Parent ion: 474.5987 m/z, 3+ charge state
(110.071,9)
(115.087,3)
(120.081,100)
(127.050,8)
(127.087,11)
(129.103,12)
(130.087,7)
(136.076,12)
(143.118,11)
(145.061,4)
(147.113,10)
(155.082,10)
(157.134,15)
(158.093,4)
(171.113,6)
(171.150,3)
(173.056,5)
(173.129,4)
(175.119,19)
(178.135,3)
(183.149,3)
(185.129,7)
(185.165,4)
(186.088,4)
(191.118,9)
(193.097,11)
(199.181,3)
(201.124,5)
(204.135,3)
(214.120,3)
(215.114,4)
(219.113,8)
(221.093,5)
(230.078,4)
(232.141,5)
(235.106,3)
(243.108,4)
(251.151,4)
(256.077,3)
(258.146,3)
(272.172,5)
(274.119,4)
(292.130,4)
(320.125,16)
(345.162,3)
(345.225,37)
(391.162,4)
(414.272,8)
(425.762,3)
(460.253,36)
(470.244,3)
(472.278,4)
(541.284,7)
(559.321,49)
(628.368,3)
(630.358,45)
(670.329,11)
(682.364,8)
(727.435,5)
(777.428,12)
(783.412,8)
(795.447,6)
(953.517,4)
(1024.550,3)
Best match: ALVNAGLIEAASHR
Conf.: 90%
Modifications: none
Chemical formula: C61H104N20O19
Calculated mass: 1420.7787 Da
Precursor mass error: -3.1 ppm
Intensity explained: 14%
Cleavages seen: 8 of 13
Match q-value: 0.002
Protein match: 2Fe-2S ferredoxin-type domain-containing protein (LOC123104413, A0A1D5YYZ5)
Species: Triticum aestivum
Neutral mass: 1420.774 Da
Matched peaks:
(110.071,9) = Imm-H
(115.087,3) = ?
(120.081,100) = ?
(127.050,8) = ?
(127.087,11) = ?
(129.103,12) = ?
(130.087,7) = ?
(136.076,12) = ?
(143.118,11) = ?
(145.061,4) = ?
(147.113,10) = ?
(155.082,10) = ?
(157.134,15) = a2
(158.093,4) = y1-NH3
(171.113,6) = ?
(171.150,3) = ?
(173.056,5) = ?
(173.129,4) = ?
(175.119,19) = y1
(178.135,3) = ?
(183.149,3) = ?
(185.129,7) = b2
(185.165,4) = ?
(186.088,4) = ?
(191.118,9) = ?
(193.097,11) = ?
(199.181,3) = ?
(201.124,5) = ?
(204.135,3) = ?
(214.120,3) = ?
(215.114,4) = ?
(219.113,8) = ?
(221.093,5) = ?
(230.078,4) = ?
(232.141,5) = ?
(235.106,3) = ?
(243.108,4) = ?
(251.151,4) = ?
(256.077,3) = ?
(258.146,3) = ?
(272.172,5) = ?
(274.119,4) = ?
(292.130,4) = ?
(320.125,16) = ?
(345.162,3) = ?
(345.225,37) = ?
(391.162,4) = ?
(414.272,8) = ?
(425.762,3) = ?
(460.253,36) = ?
(470.244,3) = y4
(472.278,4) = ?
(541.284,7) = y5
(559.321,49) = ?
(628.368,3) = ?
(630.358,45) = ?
(670.329,11) = y6
(682.364,8) = ?
(727.435,5) = ?
(777.428,12) = ?
(783.412,8) = y7
(795.447,6) = ?
(953.517,4) = y9
(1024.550,3) = y10
Likely interfering peptide: GDFAVDIGR (2+), giving b2 173.056, y2 232.141, b3 320.125, y3 345.225, b4 391.162, y4 460.253, y5 559.321, y6 630.358, y7 777.428

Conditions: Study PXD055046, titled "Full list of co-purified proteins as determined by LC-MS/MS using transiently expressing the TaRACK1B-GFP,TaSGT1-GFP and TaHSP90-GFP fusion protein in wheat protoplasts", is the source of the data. The origin of the sample is Triticum aestivum. Sample conditions: material: protoplasts; genotype: transient expression of TaSGT1-GFP; treatment: bait TaSGT1-GFP; time: 16 h after transfection; extract: immunoprecipitation eluate. Cleaved with trypsin. The peptide ions were fragmented by HCD.